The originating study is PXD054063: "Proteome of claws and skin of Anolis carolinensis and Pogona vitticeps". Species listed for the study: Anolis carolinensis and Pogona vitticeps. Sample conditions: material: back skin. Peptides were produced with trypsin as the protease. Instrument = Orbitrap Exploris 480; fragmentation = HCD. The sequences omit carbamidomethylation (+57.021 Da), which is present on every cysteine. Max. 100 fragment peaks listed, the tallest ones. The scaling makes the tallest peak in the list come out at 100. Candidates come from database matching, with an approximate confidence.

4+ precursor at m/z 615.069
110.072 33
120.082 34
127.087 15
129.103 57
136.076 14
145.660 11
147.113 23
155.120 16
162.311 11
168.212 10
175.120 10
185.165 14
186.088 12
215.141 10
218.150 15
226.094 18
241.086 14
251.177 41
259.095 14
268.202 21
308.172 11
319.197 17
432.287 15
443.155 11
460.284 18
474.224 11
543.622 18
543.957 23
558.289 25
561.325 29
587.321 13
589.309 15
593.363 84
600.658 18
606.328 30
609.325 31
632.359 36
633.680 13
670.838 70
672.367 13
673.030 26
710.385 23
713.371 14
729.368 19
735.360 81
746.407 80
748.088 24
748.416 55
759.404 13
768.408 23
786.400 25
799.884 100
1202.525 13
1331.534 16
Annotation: 147.113 is y1, 218.150 is y2, 319.197 is y3, 432.287 is y4, 561.325 is y5, 632.359 is y6, 746.407 is y7, 268.202 is b2, 606.328 is b10^2+, 670.838 is b11^2+, 735.360 is b12^2+, 799.884 is b13^2+, 129.103 is y1-H2O, 308.172 is y6-NH3^2+, 729.368 is y7-NH3, 251.177 is b2-NH3, 593.363 is b5-H2O, 186.088 is int(NA), 215.141 is int(LT), 259.095 is int(EE)
Top hit: [Delta:H(2)C(2)]-IKELTERAEDEEELNAELTAK (0.85)
Bonds covered: 12 of 20 | Protein: Myosin-3 (LOC110075072, A0ABM5FM89) | Protein positions: 958-978 | Measured neutral mass: 2456.247 Da